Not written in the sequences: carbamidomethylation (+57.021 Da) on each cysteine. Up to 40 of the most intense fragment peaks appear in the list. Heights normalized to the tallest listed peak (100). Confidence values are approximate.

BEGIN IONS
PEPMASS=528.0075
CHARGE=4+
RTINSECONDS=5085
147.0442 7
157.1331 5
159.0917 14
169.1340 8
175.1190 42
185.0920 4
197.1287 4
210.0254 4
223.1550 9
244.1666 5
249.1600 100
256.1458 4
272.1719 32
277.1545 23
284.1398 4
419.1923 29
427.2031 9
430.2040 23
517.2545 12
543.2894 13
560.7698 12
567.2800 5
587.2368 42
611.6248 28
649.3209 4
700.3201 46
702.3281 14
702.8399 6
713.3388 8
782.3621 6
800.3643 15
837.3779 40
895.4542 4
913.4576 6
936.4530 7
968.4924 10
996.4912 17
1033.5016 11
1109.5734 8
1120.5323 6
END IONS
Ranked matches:
1. YLASRDPWSPVHICHDR (0.99)
Formula: C93H137N29O26S
Theoretical neutral mass: 2108.0010 Da
Error: -0.1 ppm
Bonds covered: 10 of 16
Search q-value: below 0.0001
Protein match: Uncharacterized protein (LtaPh_1504100, A0A640KC04)
Residues: 386-402
Taxon: Leishmania tarentolae
Residues the ladder does not order: A3-W8, H15-D16
Labelled peaks: 159.0917 (imm(W)), 169.1340 (int(PV-CO)), 175.1190 (y1), 185.0920 (int(SP)), 197.1287 (int(PV)), 249.1600 (a2), 256.1458 (int(PW-CO)), 277.1545 (b2), 284.1398 (int(PW)), 419.1923 (y6 2+), 427.2031 (y3), 430.2040 (int(ASRD)), 517.2545 (y8 2+), 560.7698 (y9 2+), 587.2368 (y4), 611.6248 (y15 3+), 649.3209 (y16 3+), 700.3201 (y5), 837.3779 (y6), 936.4530 (y7), 1033.5016 (y8), 1120.5323 (y9)

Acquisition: The study's record names Leishmania tarentolae and Trypanosoma cruzi cruzi. Proteolytic enzyme: trypsin. Measurements were performed with Q Exactive as the instrument.